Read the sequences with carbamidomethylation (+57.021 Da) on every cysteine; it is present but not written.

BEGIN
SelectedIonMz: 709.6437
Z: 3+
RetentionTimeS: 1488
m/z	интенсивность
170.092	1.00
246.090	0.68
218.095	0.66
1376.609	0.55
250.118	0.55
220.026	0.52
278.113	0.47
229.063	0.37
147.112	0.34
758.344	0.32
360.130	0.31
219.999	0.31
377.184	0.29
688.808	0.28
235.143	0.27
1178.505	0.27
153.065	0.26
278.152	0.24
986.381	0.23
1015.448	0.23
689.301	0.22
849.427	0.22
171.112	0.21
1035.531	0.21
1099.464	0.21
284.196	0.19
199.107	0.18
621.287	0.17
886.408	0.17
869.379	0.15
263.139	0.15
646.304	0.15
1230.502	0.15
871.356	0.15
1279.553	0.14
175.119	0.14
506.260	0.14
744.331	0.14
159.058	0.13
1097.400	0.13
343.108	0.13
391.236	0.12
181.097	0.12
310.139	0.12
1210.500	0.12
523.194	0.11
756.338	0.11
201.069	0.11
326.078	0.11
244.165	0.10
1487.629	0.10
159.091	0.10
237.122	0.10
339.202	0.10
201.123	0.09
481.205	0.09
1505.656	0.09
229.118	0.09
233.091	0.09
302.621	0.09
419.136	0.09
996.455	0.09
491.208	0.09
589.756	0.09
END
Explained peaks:
* 147.112 = y1
* 278.152 = y2
* 391.236 = y3
* 506.260 = y4
* 621.287 = y5
* 758.344 = y6
* 886.408 = y7
* 1015.448 = y8
* 1178.505 = y9
* 589.756 = y9++
* 1279.553 = y10
* 1376.609 = y11
* 688.808 = y11++
* 1505.656 = y12
* 246.090 = b2
* 360.130 = b3
* 523.194 = b4
* 869.379 = y7-NH3
* 1487.629 = y12-H2O
* 744.331 = y12-H2O++
* 229.063 = b2-NH3
* 343.108 = b3-NH3
* 218.095 = a2
* 171.112 = internal PT-CO
* 181.097 = internal PT-H2O
* 199.107 = internal PT
* 201.123 = internal VE-CO
* 229.118 = internal VE
* 235.143 = internal YV-CO
* 250.118 = internal NY-CO
* 263.139 = internal YV
* 278.113 = internal NY
* 481.205 = internal HDDI
* 491.208 = internal EPTY
Proposed peptide: NMNYVEPTYEQHDDIMK
Est. probability: 0.99
Mods: none
Chemical formula: C91H135N23O32S2
Calculated mass: 2125.9085 Da
Mass error: +0.4 ppm
Intensity explained: 58%
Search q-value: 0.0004
Species: Plasmodium falciparum
Measured neutral mass: 2125.909 Da

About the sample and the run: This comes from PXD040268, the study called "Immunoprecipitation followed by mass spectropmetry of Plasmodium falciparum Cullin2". Source organism: Plasmodium falciparum 3D7. The sample: material: asexual blood-stage parasites (saponin-isolated); extract: anti-HA immunoprecipitate. enzyme=trypsin. Data were collected with HCD fragmentation on Q Exactive HF.